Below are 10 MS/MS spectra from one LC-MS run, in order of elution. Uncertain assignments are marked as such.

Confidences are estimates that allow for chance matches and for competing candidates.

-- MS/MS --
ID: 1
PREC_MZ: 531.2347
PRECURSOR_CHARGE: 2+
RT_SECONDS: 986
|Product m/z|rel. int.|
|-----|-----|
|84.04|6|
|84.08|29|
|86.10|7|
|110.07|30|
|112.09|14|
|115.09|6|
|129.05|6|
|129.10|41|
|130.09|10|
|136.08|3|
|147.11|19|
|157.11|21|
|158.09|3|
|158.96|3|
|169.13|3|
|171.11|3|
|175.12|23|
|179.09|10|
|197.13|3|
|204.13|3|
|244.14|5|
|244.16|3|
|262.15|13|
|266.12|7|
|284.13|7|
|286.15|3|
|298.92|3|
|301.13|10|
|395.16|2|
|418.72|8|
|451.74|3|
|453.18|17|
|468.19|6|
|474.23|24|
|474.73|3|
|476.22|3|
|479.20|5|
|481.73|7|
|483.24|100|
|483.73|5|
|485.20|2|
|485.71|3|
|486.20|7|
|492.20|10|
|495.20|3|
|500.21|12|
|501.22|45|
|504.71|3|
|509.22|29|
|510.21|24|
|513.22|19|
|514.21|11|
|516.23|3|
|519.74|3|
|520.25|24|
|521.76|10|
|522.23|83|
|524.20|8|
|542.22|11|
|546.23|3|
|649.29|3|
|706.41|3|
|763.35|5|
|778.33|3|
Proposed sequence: RFTDEESR + a sodium ion in place of a proton (+21.982 Da) (site open)
Confidence: 90%
Fragment ions: 84.04 (imm(E-H2O)); 112.09 (imm(R-NH3)); 157.11 (y1-H2O); 158.09 (y1-NH3); 175.12 (y1); 244.14 (y2-H2O); 262.15 (y2); 395.16 (y3-H2O); 453.18 (y7²⁺); 520.25 (b4); 522.23 (p-H2O²⁺); 524.20 (y4-H2O); 542.22 (y4); 649.29 (b5)

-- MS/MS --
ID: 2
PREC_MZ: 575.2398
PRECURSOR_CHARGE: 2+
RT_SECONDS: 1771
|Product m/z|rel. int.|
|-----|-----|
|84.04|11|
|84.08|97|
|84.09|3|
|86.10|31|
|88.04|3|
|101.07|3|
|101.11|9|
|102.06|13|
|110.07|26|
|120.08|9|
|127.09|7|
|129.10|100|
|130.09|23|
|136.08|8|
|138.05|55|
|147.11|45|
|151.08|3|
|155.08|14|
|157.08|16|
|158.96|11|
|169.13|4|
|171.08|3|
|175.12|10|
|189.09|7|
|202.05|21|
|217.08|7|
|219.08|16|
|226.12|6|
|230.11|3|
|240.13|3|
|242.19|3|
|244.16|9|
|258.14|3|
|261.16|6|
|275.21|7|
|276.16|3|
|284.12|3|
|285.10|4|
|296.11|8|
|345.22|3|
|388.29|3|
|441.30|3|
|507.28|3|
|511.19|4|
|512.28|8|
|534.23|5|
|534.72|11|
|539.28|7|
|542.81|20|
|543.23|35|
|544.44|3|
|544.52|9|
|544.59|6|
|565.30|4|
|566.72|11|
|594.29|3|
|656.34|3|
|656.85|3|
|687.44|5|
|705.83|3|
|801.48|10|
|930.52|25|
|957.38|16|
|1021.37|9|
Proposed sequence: unknown

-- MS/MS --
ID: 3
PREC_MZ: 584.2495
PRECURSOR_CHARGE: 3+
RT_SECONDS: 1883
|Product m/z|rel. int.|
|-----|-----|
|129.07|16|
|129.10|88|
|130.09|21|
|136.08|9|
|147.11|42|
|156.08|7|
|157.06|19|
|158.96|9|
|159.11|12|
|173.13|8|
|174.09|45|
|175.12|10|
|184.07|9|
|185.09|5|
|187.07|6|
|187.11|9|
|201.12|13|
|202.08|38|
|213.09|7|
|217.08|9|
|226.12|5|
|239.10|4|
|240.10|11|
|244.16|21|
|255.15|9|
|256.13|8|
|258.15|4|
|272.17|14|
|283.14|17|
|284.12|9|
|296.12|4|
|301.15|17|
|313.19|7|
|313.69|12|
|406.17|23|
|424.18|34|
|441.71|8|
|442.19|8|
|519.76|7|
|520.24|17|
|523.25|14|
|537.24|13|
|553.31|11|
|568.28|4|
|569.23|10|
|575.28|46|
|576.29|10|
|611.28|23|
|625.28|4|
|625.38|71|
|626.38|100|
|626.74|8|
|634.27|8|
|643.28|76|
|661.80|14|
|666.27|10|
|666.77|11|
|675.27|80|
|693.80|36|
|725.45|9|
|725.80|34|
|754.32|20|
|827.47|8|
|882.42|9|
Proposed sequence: NSVTPDMM[Dioxidation]EEM[Oxidation]YKK
Confidence: 15%
Alternative assignments: NSVTPDM[Dioxidation]MEEM[Oxidation]YKK, 10%; NSVTPDM[Dioxidation]M[Oxidation]EEMYKK, 10%; something else, 65%
The site of the modification is ambiguous.
Fragment ions for the leading candidate: 129.10 (y1-H2O); 130.09 (y1-NH3); 136.08 (imm(Y)); 147.11 (y1); 174.09 (a2); 184.07 (b2-H2O); 202.08 (b2); 283.14 (b3-H2O); 284.12 (b3-NH3); 301.15 (b3); 537.24 (y8-CH4SO²⁺); 568.28 (y4-NH3); 569.23 (y8²⁺); 626.74 (y9²⁺); 643.28 (y10-CH4SO²⁺); 666.27 (y10-H2O²⁺); 666.77 (y10-H2O²⁺ iso1); 675.27 (y10²⁺); 693.80 (y11-CH4SO²⁺); 725.80 (y11²⁺)

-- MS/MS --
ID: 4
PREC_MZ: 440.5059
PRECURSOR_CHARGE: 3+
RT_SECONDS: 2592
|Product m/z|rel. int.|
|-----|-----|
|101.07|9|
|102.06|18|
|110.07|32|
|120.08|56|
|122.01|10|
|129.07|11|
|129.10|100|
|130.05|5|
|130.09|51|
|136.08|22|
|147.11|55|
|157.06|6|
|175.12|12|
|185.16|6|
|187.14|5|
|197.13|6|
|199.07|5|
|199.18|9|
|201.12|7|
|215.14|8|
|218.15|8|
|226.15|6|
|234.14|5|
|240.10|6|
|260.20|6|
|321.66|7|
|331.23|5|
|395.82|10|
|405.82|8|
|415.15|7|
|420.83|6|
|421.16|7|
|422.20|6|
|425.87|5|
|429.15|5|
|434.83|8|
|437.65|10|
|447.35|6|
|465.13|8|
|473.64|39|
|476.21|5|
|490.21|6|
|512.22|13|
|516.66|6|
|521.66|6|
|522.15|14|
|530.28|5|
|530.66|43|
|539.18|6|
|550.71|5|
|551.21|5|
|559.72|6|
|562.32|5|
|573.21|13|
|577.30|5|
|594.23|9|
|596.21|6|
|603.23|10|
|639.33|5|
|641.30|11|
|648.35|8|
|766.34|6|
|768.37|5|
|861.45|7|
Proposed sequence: NSC[Methylthio]VQQSDNLK + a calcium ion in place of two protons (+37.947 Da) (site open)
Confidence: 40%
Alternative assignments: something else, 60%
Fragment ions: 101.07 (imm(Q)); 129.10 (y1-H2O); 130.09 (y1-NH3); 147.11 (y1); 260.20 (y2); 434.83 (p-NH3³⁺); 476.21 (y8-H2O²⁺); 550.71 (y9-H2O²⁺); 551.21 (y9-NH3²⁺); 559.72 (y9²⁺); 594.23 (y10-H2O²⁺); 603.23 (y10²⁺)

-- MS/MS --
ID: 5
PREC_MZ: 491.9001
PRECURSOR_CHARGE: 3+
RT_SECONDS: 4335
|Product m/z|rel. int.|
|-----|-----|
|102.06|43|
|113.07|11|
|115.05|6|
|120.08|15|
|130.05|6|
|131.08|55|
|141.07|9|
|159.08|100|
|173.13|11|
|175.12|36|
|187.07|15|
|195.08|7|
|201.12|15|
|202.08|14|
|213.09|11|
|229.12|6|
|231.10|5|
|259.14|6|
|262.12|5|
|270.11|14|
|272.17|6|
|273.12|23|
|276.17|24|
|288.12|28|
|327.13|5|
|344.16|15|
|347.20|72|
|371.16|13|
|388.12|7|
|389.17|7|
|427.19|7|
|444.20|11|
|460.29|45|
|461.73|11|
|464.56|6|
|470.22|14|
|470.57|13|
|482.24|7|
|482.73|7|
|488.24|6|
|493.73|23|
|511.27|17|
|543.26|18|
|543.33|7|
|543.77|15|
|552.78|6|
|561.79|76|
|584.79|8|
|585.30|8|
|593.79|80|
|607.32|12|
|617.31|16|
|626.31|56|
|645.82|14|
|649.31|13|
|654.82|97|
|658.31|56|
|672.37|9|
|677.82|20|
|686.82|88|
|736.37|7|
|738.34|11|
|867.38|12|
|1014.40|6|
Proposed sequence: TGETVVEEM[Oxidation]IATR with a sodium ion in place of a proton (+21.982 Da) (unlocalised)
Confidence: 90%
Fragment ions: 102.06 (imm(E)); 131.08 (a2); 141.07 (b2-H2O); 159.08 (b2); 173.13 (int(TV-CO)); 175.12 (y1); 187.07 (int(GE)); 201.12 (int(TV)); 213.09 (int(ET-H2O)); 231.10 (int(ET)); 259.14 (y2-NH3); 270.11 (b3-H2O); 276.17 (y2); 288.12 (b3); 347.20 (y3); 371.16 (b4-H2O); 389.17 (b4); 444.20 (y7²⁺); 460.29 (y4); 461.73 (y8-CH4SO²⁺); 470.22 (b5-H2O); 470.57 (p-CH4SO³⁺); 488.24 (b5); 493.73 (y8²⁺); 543.33 (y5-CH4SO); 561.79 (y10-CH4SO²⁺); 584.79 (y10-H2O²⁺); 593.79 (y10²⁺); 607.32 (y5); 626.31 (y11-CH4SO²⁺); 649.31 (y11-H2O²⁺); 654.82 (y12-CH4SO²⁺); 658.31 (y11²⁺); 672.37 (y6-CH4SO); 677.82 (y12-H2O²⁺); 686.82 (y12²⁺); 736.37 (y6)

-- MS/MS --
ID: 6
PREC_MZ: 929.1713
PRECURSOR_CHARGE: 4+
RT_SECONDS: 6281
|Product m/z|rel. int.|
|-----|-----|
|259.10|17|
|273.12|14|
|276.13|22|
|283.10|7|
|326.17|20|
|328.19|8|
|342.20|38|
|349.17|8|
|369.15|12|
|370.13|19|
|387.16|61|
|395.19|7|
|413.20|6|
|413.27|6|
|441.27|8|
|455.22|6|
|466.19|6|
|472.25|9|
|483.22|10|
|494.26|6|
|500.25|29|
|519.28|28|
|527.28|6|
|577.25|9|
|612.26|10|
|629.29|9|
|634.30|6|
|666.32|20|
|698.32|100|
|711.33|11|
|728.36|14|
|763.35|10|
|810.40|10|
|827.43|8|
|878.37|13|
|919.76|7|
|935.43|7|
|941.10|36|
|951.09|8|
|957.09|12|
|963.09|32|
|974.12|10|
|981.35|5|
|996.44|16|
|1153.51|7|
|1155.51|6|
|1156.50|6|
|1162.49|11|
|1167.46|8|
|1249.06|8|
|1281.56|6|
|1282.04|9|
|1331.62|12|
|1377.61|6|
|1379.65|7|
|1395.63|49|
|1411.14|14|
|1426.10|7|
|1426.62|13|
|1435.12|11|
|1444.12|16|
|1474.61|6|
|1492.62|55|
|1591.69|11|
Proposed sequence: NSGQIEVVPEVSVSSSHSSVSSC[Trioxidation]LEMKDEDGLDSK
Confidence: 30%
Alternative assignments: something else, 70%
Fragment ions: 259.10 (b3); 273.12 (int(SGQ)); 326.17 (int(VPE)); 328.19 (int(EVV)); 342.20 (int(IEV)); 349.17 (y3); 369.15 (b4-H2O); 370.13 (b4-NH3); 387.16 (b4); 413.20 (int(PEVS)); 441.27 (int(IEVV)); 472.25 (a5); 483.22 (b5-NH3); 500.25 (b5); 519.28 (y5); 612.26 (b6-NH3); 629.29 (b6); 634.30 (y6); 711.33 (b7-NH3); 728.36 (b7); 763.35 (y7); 810.40 (b8-NH3); 827.43 (b8); 878.37 (y8); 963.09 (y27³⁺); 1435.12 (y27-H2O²⁺); 1444.12 (y27²⁺)

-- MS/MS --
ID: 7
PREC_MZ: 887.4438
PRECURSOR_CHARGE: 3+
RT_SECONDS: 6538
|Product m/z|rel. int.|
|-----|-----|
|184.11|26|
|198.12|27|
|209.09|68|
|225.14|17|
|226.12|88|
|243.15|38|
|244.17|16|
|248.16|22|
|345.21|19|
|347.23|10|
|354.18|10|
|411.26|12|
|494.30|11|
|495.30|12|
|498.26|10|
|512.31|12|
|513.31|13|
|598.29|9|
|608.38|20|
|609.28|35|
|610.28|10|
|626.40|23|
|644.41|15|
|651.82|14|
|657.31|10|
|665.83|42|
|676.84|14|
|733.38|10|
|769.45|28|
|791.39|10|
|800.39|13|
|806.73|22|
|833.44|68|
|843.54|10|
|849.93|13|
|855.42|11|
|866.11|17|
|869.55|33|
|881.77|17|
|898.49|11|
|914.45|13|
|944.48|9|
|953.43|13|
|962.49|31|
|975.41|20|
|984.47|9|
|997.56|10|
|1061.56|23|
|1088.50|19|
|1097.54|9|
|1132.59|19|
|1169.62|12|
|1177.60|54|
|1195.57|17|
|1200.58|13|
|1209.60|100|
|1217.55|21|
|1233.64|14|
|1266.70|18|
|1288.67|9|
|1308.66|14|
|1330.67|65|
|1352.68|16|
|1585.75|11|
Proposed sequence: unassigned

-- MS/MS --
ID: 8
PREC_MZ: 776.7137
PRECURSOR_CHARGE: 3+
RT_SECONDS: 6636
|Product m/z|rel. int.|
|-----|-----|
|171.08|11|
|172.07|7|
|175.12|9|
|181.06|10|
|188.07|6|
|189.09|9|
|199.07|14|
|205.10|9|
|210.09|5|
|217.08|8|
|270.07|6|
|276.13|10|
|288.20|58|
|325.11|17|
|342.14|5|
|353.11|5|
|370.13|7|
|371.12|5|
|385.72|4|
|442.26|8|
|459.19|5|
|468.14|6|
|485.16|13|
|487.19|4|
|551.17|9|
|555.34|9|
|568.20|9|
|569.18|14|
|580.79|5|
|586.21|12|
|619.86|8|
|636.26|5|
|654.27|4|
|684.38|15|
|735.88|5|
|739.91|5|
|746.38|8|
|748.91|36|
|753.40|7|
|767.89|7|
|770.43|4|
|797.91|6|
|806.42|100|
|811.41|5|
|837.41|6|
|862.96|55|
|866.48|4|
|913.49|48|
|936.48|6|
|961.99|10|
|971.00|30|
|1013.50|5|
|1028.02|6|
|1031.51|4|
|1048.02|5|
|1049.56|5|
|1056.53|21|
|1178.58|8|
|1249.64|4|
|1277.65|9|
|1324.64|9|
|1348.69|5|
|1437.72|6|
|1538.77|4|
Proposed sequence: ESGNDTIDEEELILPNRN[Deamidated]LR
Confidence: 95%
Fragment ions: 172.07 (int(GN)); 175.12 (y1); 189.09 (a2); 199.07 (b2-H2O); 217.08 (b2); 288.20 (y2); 370.13 (b4-H2O); 371.12 (b4-NH3); 385.72 (y6²⁺); 442.26 (y7²⁺); 485.16 (b5-H2O); 555.34 (y9²⁺); 586.21 (b6-H2O); 619.86 (y10²⁺); 684.38 (y11²⁺); 739.91 (y12-H2O²⁺); 748.91 (y12²⁺); 753.40 (y6-NH3); 770.43 (y6); 797.91 (y13-NH3²⁺); 806.42 (y13²⁺); 862.96 (y14²⁺); 866.48 (y7-NH3); 913.49 (y15²⁺); 961.99 (y16-H2O²⁺); 971.00 (y16²⁺); 1028.02 (y17²⁺); 1048.02 (y18-NH3²⁺); 1056.53 (y18²⁺)

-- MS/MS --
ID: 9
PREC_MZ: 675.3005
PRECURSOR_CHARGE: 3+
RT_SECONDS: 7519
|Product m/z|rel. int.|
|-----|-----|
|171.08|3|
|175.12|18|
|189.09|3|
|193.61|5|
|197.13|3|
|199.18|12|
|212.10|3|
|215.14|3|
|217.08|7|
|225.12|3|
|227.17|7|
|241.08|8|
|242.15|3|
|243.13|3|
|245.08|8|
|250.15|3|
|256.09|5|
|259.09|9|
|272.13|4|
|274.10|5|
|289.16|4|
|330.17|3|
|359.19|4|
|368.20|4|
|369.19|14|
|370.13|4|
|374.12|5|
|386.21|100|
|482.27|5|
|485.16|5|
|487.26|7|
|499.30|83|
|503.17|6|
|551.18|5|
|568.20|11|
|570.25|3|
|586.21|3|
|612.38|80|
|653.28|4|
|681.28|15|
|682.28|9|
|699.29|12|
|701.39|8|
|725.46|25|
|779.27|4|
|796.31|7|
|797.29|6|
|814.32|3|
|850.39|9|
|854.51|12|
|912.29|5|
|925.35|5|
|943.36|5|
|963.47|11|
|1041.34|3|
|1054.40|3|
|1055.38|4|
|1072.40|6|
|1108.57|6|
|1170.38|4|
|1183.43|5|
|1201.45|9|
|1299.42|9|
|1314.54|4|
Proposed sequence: ESGNDT[Phospho]IDEEELILPNR
Confidence: 95%
Fragment ions: 175.12 (y1); 189.09 (a2); 193.61 (y3²⁺); 199.18 (int(LI-CO)); 212.10 (int(PN)); 215.14 (int(EL-CO)); 217.08 (b2); 225.12 (int(EL-H2O)); 227.17 (int(LI)); 241.08 (int(EE-H2O)); 243.13 (int(EL)); 245.08 (int(DE)); 250.15 (y4²⁺); 256.09 (b3-H2O); 259.09 (int(EE)); 272.13 (y2-NH3); 274.10 (b3); 289.16 (y2); 368.20 (y3-H2O); 369.19 (y3-NH3); 374.12 (int(DEE)); 386.21 (y3); 482.27 (y4-NH3); 485.16 (b5-H2O); 499.30 (y4); 586.21 (b6-H3PO4); 612.38 (y5); 699.29 (b7-H3PO4); 725.46 (y6); 814.32 (b8-H3PO4); 854.51 (y7); 912.29 (b8); 943.36 (b9-H3PO4); 1041.34 (b9); 1072.40 (b10-H3PO4); 1170.38 (b10); 1201.45 (b11-H3PO4); 1299.42 (b11); 1314.54 (b12-H3PO4)

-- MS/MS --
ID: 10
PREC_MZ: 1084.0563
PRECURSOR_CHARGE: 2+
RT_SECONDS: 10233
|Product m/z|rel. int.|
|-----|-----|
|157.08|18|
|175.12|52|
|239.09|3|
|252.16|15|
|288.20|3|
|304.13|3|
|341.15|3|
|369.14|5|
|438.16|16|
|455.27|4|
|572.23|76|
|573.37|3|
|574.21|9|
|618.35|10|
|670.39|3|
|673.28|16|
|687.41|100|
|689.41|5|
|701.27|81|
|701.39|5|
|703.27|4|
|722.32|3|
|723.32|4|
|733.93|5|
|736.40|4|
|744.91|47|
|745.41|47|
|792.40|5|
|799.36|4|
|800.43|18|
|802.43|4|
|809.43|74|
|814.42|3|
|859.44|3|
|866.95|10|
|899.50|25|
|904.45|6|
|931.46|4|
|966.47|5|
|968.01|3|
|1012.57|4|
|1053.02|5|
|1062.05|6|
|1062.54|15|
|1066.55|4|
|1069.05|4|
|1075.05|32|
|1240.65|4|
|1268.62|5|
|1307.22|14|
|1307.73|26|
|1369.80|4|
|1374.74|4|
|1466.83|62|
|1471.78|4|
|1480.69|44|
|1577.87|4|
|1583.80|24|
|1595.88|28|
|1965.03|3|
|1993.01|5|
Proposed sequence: SFSLDEPPLFIPDNIATIR and a sodium ion in place of a proton (+21.982 Da), position not fixed by the fragments
Confidence: 90%
Fragment ions: 175.12 (y1); 288.20 (y2); 304.13 (b3-H2O); 455.27 (int(PPLF)); 572.23 (b5); 573.37 (y5); 670.39 (y6-NH3); 673.28 (a6); 687.41 (y6); 701.27 (b6); 733.93 (y13²⁺); 866.95 (y15²⁺); 899.50 (y8); 1012.57 (y9); 1075.05 (p-H2O²⁺); 1268.62 (b11); 1369.80 (y12); 1466.83 (y13); 1480.69 (b13); 1577.87 (y14-H2O); 1595.88 (y14)

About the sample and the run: Taxon: Homo sapiens. Experimental condition: strain: HEK293T; material: cells (anti-FLAG immunoprecipitate); time: 48 h after transfection. Protein digestion was performed with trypsin. MS2 spectra: HCD, acquired on Q Exactive.